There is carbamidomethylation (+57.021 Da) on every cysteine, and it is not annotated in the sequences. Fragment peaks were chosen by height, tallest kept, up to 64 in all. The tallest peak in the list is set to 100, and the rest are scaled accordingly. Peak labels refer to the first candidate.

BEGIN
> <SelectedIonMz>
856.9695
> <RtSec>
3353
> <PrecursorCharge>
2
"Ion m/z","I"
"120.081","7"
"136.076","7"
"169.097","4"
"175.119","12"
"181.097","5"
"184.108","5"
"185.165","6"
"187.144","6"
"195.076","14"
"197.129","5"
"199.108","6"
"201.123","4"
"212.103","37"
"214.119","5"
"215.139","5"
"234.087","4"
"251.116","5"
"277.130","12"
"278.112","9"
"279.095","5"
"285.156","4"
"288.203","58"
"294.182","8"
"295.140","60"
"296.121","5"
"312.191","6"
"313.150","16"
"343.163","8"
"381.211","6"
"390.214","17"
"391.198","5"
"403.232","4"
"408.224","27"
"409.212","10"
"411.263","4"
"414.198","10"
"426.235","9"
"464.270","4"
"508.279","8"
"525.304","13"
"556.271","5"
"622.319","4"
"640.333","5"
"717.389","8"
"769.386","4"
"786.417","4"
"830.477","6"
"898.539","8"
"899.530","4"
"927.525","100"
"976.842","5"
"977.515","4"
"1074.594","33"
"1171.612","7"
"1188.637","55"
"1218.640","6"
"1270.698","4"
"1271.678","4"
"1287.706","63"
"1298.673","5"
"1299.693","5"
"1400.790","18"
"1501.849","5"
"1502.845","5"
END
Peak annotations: 927.525 -> y8 | 1287.706 -> y11 | 295.140 -> b3-H2O | 288.203 -> y2 | 1188.637 -> y10 | 212.103 -> b2 | 1074.594 -> y9 | 408.224 -> b4-H2O | 1400.790 -> y12 | 313.150 -> b3 | 195.076 -> b2-NH3 | 525.304 -> b5 | 175.119 -> y1 | 409.212 -> b4-NH3 | 426.235 -> b4 | 508.279 -> b5-NH3 | 717.389 -> y6 | 294.182 -> int(PTI-H2O) | 1171.612 -> y10-NH3 | 120.081 -> F immonium | 312.191 -> int(PTI) | 199.108 -> int(PT) | 830.477 -> y7 | 187.144 -> int(TI-CO) | 1502.845 -> y13 M+1 | 1501.849 -> y13 | 181.097 -> int(PT-H2O) | 214.119 -> int(VN) | 296.121 -> b3-NH3 | 640.333 -> int(PITNVD) | 184.108 -> a2 | 197.129 -> int(TI-H2O) | 215.139 -> int(TI) | 769.386 -> b7-NH3 | 411.263 -> int(PTIV) | 786.417 -> b7 | 285.156 -> a3 | 403.232 -> y3 | 464.270 -> y8 2+ | 622.319 -> b6-NH3
Potential peptides:
#1 NPTIVNFPITNVDLR	confident, 99%
PTMs: none
Calculated monoisotopic mass: 1711.9257 Da
Precursor mass error: -0.7 ppm
Share of listed intensity explained: 82%
Bond coverage: 11 of 14
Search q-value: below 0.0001
Precursor neutral mass: 1711.924 Da
Residues the ladder does not order: N1-P2, T10-V12

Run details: The sample material stems from Homo sapiens. Experimental condition: strain: HEK293T; material: cells; treatment: paclitaxel (mitotic arrest); time: mitosis; medium: DMEM with 10% fetal bovine serum; extract: anti-FLAG immunoprecipitation, in-gel digest. Proteolysis was carried out with trypsin. The measurements used Q Exactive HF as the mass spectrometer and HCD for fragmentation.